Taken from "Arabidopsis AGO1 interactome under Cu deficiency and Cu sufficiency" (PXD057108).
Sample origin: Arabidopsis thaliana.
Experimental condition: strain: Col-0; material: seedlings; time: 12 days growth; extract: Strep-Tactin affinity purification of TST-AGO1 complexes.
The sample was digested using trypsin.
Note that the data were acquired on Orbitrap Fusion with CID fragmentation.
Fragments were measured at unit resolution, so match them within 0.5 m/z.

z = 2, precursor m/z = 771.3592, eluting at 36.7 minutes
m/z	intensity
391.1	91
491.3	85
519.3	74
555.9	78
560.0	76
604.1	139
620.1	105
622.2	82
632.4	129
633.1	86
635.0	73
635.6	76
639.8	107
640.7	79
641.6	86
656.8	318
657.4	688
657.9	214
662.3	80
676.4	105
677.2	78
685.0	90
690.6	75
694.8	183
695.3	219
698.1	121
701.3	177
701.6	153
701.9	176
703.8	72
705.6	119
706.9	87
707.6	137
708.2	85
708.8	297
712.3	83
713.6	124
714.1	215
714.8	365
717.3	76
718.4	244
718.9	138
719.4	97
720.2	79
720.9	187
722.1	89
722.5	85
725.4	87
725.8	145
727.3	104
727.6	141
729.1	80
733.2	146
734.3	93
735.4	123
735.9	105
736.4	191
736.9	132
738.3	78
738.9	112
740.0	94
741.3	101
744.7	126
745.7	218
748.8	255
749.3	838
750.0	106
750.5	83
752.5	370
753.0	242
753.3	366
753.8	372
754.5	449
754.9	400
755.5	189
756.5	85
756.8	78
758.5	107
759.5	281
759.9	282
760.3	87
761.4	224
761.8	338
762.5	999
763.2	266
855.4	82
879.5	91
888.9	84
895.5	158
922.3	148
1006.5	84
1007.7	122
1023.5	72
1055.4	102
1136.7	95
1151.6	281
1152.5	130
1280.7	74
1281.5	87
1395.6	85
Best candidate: TC(cam)QEQKFNDMLK [99%]
PTMs: carbamidomethylation on C2
Chemical formula: C64H104N18O22S2
Monoisotopic mass: 1540.7014 Da
Mass error: +1.6 ppm
Share of listed intensity explained: 13%
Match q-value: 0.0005
Residues the ladder does not order: Q3-E4, K6-F7, N8-D9, M10-L11
Identified fragments: 391.1 = y3, 895.5 = y7, 1023.5 = y8, 1280.7 = y10, 720.9 = y11²⁺, 519.3 = b4, 922.3 = b7, 1151.6 = b9, 1395.6 = b11, 762.5 = prec-H2O²⁺